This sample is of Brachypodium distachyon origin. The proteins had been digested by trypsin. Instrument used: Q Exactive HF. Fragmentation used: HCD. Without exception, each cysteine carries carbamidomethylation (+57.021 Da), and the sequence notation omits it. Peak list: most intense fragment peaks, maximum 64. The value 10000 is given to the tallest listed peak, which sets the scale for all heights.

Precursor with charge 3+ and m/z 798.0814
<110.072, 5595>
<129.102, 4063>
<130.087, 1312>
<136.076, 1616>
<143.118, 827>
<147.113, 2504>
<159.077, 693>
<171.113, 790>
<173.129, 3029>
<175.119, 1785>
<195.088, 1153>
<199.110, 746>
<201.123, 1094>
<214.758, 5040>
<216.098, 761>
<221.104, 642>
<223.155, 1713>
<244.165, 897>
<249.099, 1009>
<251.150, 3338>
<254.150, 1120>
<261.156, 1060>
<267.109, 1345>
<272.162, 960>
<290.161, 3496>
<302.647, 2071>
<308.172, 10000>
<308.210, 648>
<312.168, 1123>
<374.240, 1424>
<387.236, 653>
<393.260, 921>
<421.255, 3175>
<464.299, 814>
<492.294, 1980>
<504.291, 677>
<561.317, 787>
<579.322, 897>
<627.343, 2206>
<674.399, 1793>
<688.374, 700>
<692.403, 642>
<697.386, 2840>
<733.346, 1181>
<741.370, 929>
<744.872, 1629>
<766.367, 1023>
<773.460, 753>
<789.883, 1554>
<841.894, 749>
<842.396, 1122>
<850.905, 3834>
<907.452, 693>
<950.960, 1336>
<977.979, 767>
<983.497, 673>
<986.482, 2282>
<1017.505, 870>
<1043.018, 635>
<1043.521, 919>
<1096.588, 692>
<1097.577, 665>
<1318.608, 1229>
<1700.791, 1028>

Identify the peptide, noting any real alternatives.
#1 GIHLASIPDGLADDEDRKDLNK	secure

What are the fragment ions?
immonium H at 110.072; y1-H2O at 129.102; y1-NH3 at 130.087; a2 at 143.118; y1 at 147.113; internal-AS at 159.077; b2 at 171.113; internal-SI-CO at 173.129; internal-SI at 201.123; internal-IH-CO at 223.155; internal-IH at 251.150; internal-LAS-H2O at 254.150; y2 at 261.156; internal-LAS at 272.162; b6++ at 290.161; b3 at 308.172; y3 at 374.240; y6++ at 387.236; a4 at 393.260; b4 at 421.255; a5 at 464.299; b5 at 492.294; b6-H2O at 561.317; b6 at 579.322; b7-H2O at 674.399; b7 at 692.403; y20+++ at 741.370; y13++ at 744.872; y6 at 773.460; y15-H2O++ at 841.894; y15-NH3++ at 842.396; y15++ at 850.905; y16++ at 907.452; y17++ at 950.960; y18-NH3++ at 977.979; y18++ at 986.482; y19++ at 1043.018; y19++ M+1 at 1043.521; y11 at 1318.608; y15 at 1700.791